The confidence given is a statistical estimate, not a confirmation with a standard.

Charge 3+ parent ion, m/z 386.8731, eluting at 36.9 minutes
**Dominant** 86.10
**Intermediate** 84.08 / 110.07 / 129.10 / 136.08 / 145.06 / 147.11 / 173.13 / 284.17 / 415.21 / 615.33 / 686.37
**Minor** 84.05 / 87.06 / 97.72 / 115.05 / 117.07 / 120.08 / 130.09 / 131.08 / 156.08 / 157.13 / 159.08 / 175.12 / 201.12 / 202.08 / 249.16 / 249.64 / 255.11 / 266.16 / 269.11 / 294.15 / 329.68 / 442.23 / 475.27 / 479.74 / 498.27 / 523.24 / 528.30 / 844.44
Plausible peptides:
1. LSGGGTASIMHK (99%)
Mods: none
Error: +9.6 ppm
Intensity explained: 81%
From protein: JmjC domain-containing protein (NEMVEDRAFT_v1g172835, A7SPF6)
Position in protein: 168-179
Precursor neutral mass: 1157.597 Da
Order not shown by the fragments: L1-S2, G5-T6
Ions assigned: 84.08 immonium K-NH3, 86.10 immonium L/I, 87.06 int GG-CO, 110.07 immonium H, 115.05 int GG, 117.07 int SG-CO, 129.10 y1-H2O+, 130.09 y1-NH3+, 131.08 int GT-CO, 145.06 int SG, 147.11 y1+, 159.08 int GT, 173.13 a2+, 201.12 b2+, 202.08 int SGG, 266.16 y2-H2O+, 269.11 int MH, 284.17 y2+, 415.21 y3+, 442.23 y9-H2O++, 479.74 y10++, 528.30 y4+, 615.33 y5+, 686.37 y6+, 844.44 y8+

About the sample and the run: The sample was prepared from Nematostella vectensis. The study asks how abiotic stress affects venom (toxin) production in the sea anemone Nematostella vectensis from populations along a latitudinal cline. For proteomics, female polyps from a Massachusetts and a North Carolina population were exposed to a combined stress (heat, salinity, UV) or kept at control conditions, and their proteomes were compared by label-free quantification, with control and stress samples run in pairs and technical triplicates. Three female polyps per tube frozen in liquid nitrogen, lysed in 8 M urea/400 mM ammonium bicarbonate, centrifuged, BCA assay; 10 µg protein analysed by LC-MS/MS on Q Exactive Plus, label-free quantification, technical triplicates. Sample details: material: whole polyps (3 females pooled); strain: North Carolina population; treatment: control (20 °C, normal conditions). Enzyme: trypsin. Ion dissociation was performed by HCD.